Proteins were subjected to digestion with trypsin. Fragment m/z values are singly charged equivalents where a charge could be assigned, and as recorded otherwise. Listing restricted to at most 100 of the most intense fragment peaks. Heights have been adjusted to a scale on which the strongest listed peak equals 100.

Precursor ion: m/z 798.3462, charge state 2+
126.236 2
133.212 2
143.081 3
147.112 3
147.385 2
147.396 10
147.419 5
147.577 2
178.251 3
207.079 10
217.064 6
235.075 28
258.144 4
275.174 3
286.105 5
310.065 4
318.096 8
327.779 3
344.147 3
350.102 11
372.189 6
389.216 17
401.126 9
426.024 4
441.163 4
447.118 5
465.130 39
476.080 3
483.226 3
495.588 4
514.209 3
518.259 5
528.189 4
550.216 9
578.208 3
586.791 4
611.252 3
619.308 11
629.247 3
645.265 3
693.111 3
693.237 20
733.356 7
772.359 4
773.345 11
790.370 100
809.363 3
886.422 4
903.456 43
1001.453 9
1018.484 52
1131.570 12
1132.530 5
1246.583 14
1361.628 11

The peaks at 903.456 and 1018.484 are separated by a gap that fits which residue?
A gap of 115.028 fits aspartate (D), residue mass 115.027.

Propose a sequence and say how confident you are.
M(ox)SDDLDIGNTENQK
Probability correct: 99%

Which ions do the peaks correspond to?
790.37 y7, 1018.48 y9, 903.46 y8, 465.13 b4, 235.08 b2, 693.24 b6, 389.22 y3, 1246.58 y11, 1131.57 y10, 350.10 b3, 773.35 y7-17, 1361.63 y12, 619.31 y5, 207.08 a2, 1001.45 y9-17, 550.22 a5, 318.10 internal SDD, 733.36 y6, 217.06 b2-18, 372.19 y3-17, 518.26 y4, 286.11 b3-64, 447.12 b4-18, 772.36 y7-18, 886.42 y8-17, 258.14 y2-17, 344.15 internal DDL, 275.17 y2, 629.25 b6-64, 578.21 b5, 147.11 y1

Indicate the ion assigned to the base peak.
Ion y7 is the peak at m/z 790.370: the last 7 residues (GNTENQK), charge 1+.

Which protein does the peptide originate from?
Zinc finger CCHC domain-containing protein 8 homolog (LOC113491755, A0A7E5V8V2, Trichoplusia ni), residues 83 to 96.

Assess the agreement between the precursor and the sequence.
The expected m/z is 798.3463, making the error -0.1 ppm.

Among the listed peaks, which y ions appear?
y1, y2, y3, y4, y5, y6, y7, y8, y9, y10, y11 and y12.